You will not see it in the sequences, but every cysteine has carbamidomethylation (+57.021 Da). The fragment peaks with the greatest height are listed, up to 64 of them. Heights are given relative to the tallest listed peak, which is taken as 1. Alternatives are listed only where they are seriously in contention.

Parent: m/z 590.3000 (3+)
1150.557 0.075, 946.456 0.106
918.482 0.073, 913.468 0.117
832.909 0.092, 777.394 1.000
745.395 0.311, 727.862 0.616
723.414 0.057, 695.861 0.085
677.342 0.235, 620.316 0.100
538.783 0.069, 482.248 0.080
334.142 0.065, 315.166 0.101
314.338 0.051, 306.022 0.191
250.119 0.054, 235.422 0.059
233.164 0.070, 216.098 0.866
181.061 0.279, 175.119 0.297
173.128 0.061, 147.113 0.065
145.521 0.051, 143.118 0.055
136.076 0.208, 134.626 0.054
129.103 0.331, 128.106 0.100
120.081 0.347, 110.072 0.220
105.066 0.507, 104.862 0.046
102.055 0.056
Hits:
  SQVTNYLGIEWM[Oxidation]RR (confidence 0.99)
Modified residues: oxidation on M12 | Formula: C77H121N23O23S | Calculated monoisotopic mass: 1767.8726 Da | Precursor mass error: +3.1 ppm | Intensity explained: 59% | Backbone bonds with an ion: 7 of 13 | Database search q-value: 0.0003 | Source protein: Glycine amidinotransferase, mitochondrial (GATM, P50440) | Location: 270-283 | Neutral mass: 1767.878 Da
Annotated peaks: y12²⁺ 777.39, b2 216.10, y11²⁺ 727.86, y12-CH4SO²⁺ 745.40, y1 175.12, y10²⁺ 677.34, immonium Y 136.08, y7-NH3 946.46, b3 315.17, y9²⁺ 620.32, y13-NH3²⁺ 832.91, y11-CH4SO²⁺ 695.86, y7²⁺ 482.25, y8²⁺ 538.78, immonium E 102.06

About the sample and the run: The analysed material came from Homo sapiens. For digestion, trypsin was used. The instrument in this experiment was Q Exactive HF.